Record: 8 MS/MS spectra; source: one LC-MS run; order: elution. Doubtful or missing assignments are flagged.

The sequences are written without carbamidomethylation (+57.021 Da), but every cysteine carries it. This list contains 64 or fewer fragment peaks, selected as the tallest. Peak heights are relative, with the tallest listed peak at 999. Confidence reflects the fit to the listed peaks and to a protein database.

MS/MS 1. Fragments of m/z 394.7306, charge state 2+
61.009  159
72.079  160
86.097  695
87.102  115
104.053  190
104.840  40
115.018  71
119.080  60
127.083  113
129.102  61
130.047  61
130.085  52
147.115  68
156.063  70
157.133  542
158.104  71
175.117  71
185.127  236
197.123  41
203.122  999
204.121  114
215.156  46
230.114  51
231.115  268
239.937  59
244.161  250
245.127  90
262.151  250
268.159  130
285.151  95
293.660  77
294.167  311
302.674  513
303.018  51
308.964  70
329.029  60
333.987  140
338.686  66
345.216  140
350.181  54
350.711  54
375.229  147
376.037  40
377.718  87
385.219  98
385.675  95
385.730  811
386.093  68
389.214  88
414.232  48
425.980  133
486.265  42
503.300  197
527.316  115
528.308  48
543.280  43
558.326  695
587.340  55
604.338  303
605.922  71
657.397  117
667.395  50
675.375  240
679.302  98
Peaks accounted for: L/I immonium = 86.097, a2 = 157.133, y1 = 175.117, b2 = 185.127, int(TQ) = 230.114, y2-NH3 = 245.127, y2 = 262.151, y5^2 = 302.674, y3 = 375.229, precursor-H2O^2 = 385.730, b4 = 414.232, y4-NH3 = 486.265, b5 = 527.316, y5 = 604.338, y6 = 675.375
Leading candidate: LATQLSR
Chance of being right: 0.90

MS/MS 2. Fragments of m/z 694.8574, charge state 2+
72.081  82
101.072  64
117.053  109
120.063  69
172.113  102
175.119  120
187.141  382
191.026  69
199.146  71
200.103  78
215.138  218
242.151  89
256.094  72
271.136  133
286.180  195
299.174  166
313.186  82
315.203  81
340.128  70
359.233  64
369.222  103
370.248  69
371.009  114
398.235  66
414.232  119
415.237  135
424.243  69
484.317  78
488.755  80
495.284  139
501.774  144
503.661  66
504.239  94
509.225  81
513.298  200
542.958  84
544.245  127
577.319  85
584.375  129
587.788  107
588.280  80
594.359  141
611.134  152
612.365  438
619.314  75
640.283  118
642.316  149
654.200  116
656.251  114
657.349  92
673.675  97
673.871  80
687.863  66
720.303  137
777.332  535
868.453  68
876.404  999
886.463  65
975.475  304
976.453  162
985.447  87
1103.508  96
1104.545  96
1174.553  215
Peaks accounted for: V immonium = 72.081, y1 = 175.119, b4 = 414.232, b5-H2O = 495.284, b5 = 513.298, a6 = 584.375, b6-H2O = 594.359, b6 = 612.365, y7 = 777.332, y8 = 876.404, y9 = 975.475
Leading candidate: KADVVVVSDDGER
Chance of being right: 0.90

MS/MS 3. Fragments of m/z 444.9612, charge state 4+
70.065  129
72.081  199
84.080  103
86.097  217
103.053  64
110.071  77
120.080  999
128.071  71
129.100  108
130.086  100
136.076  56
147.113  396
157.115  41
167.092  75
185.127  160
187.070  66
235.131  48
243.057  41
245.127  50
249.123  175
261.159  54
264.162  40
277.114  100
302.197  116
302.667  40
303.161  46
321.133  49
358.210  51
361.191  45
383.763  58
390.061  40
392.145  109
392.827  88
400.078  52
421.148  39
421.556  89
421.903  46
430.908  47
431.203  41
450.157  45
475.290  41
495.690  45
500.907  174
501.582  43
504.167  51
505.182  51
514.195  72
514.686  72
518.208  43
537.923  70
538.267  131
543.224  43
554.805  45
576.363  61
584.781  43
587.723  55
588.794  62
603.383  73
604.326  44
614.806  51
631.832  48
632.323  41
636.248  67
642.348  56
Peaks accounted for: P immonium = 70.065, V immonium = 72.081, K-NH3 immonium = 84.080, L/I immonium = 86.097, H immonium = 110.071, F immonium = 120.080, y1-NH3 = 130.086, Y immonium = 136.076, y1 = 147.113, int(EG) = 187.070, int(PF) = 245.127, a2 = 249.123, int(FL) = 261.159, y5^2 = 302.197, int(PFL) = 358.210, y13^3 = 500.907, b10^2 = 587.723, y5 = 603.383, b11^2 = 636.248
Leading candidate: FEGCYHGHADPFLVK
Chance of being right: 0.90

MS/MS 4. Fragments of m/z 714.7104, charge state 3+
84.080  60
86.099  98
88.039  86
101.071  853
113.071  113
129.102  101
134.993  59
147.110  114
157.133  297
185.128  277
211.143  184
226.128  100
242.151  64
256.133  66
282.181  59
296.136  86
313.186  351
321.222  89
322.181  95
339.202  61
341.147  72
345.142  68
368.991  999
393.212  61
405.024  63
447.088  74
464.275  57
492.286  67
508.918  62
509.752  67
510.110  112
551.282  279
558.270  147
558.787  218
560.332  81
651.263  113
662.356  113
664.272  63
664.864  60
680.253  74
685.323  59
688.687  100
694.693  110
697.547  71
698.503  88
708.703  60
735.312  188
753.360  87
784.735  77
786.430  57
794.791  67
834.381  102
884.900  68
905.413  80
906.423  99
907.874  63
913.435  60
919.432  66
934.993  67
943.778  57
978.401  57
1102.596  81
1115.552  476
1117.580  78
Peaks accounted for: K-NH3 immonium = 84.080, D immonium = 88.039, y1-H2O = 129.102, y1 = 147.110, b3 = 296.136, y10^2 = 551.282, y5 = 560.332, y12^2 = 664.864, b6 = 685.323, precursor-H2O^3 = 708.703, b16^2 = 884.900, b8 = 913.435
Leading candidate: GTHFEIEVKPEDTVADVKK
Chance of being right: 0.90

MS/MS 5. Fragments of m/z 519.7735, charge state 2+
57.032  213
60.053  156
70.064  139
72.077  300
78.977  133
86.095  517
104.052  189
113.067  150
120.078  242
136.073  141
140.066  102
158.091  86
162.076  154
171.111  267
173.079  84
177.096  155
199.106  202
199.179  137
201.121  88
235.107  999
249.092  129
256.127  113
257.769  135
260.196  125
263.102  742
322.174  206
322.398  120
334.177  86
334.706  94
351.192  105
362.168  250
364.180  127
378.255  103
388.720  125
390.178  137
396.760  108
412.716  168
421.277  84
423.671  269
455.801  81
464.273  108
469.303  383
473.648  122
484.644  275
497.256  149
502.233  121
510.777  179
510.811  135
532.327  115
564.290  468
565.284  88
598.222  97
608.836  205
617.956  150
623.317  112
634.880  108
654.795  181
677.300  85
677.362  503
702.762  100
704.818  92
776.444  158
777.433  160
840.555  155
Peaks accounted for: L/I immonium = 86.095, F immonium = 120.078, y1-NH3 = 158.091, a2 = 235.107, b2 = 263.102, a3 = 334.177, b3 = 362.168, y6^2 = 388.720, int(NQF) = 390.178, precursor-H2O^2 = 510.777, y4 = 564.290, y5 = 677.362, y6 = 776.444
Leading candidate: DFVLNQFR
Chance of being right: 0.80
Other candidates: anything else (confidence 0.20)

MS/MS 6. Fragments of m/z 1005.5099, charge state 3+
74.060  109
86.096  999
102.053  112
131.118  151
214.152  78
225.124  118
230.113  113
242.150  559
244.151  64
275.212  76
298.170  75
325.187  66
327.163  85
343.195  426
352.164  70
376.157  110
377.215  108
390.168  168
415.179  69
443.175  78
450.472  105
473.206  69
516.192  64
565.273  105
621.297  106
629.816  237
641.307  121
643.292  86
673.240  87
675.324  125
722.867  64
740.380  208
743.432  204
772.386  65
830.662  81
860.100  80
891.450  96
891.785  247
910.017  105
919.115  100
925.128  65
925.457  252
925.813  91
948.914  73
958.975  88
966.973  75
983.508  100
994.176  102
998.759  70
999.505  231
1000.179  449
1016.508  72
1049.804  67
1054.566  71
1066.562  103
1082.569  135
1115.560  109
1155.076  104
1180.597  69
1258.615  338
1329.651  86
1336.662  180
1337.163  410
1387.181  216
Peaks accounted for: y1^2 = 74.060, L/I immonium = 86.096, E immonium = 102.053, a2 = 214.152, b2-NH3 = 225.124, int(QT) = 230.113, b2 = 242.150, y2 = 275.212, b3-H2O = 325.187, int(QTP) = 327.163, b3 = 343.195, int(PYE) = 390.168, int(TPTD) = 415.179, int(PTDE) = 443.175, int(PTSDD) = 516.192, y11-NH3^2 = 621.297, y11^2 = 629.816, y6 = 743.432, y14^2 = 772.386, y24^3 = 891.450, y24^3+i = 891.785, y25^3 = 925.128, y17^2 = 966.973, b9 = 983.508, precursor-H2O^3 = 999.505, y18^2 = 1016.508, b10 = 1082.569, y11 = 1258.615, y12 = 1329.651, y24^2 = 1336.662, y24^2+i = 1337.163, y25^2 = 1387.181
Leading candidate: IQTPTDEVVVPYETLAPTSDDPEEIKK
Chance of being right: 0.90

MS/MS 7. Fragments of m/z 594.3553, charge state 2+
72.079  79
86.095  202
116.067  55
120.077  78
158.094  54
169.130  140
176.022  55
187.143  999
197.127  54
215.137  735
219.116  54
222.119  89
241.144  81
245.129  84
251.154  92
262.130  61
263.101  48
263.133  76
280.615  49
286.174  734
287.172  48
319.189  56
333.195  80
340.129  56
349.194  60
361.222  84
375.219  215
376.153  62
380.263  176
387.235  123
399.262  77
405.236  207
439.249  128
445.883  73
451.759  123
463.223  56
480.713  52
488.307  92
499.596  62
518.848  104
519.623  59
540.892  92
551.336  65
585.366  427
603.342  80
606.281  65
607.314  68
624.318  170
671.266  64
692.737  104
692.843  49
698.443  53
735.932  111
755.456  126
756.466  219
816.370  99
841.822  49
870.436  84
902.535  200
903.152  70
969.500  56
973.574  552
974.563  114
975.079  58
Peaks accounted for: L/I immonium = 86.095, F immonium = 120.077, a2 = 187.143, b2-H2O = 197.127, b2 = 215.137, b3 = 286.174, y3 = 375.219, y4 = 488.307, y5 = 585.366, b6 = 603.342, y6 = 698.443, y7 = 755.456, y8 = 902.535, y9 = 973.574
Leading candidate: TLAFGIPILDK
Chance of being right: 0.99

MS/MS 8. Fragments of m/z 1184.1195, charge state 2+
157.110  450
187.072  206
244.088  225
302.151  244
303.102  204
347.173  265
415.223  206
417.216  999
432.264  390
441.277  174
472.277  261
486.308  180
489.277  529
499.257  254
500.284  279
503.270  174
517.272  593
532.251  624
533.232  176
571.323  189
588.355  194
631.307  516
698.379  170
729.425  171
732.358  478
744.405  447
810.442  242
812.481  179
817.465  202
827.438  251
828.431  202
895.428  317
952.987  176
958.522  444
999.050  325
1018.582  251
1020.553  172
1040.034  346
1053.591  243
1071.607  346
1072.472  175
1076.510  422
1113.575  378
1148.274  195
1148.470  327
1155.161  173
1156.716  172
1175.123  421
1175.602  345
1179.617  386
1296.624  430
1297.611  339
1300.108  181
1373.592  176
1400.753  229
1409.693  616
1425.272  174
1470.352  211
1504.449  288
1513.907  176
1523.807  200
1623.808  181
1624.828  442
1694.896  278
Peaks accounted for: b4 = 347.173, y4 = 417.216, a6 = 489.277, b6-H2O = 499.257, b6 = 517.272, y5 = 532.251, y6 = 631.307, y7 = 732.358, b9 = 744.405, b10-H2O = 827.438, y8 = 895.428, b11 = 958.522, b12-H2O = 1053.591, b12 = 1071.607, precursor-H2O^2 = 1175.123, precursor-NH3^2 = 1175.602, y12 = 1296.624, y13 = 1409.693, y15 = 1623.808, y16 = 1694.896
Leading candidate: AAFGLGVGATILNSSLYTVDGGQR
Chance of being right: 0.90

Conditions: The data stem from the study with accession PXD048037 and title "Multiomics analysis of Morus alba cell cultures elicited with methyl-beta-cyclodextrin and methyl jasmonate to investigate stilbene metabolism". The sample was obtained from Morus alba. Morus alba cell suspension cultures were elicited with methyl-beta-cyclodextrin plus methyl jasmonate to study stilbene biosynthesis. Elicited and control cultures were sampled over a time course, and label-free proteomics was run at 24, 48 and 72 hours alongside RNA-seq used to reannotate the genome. Experimental condition: material: suspension culture cells; extract: total protein, phenol extraction, tryptic digest. The protease used was trypsin. The mass spectrometer used was 6550 iFunnel Q-TOF LC/MS, with CID as the fragmentation method.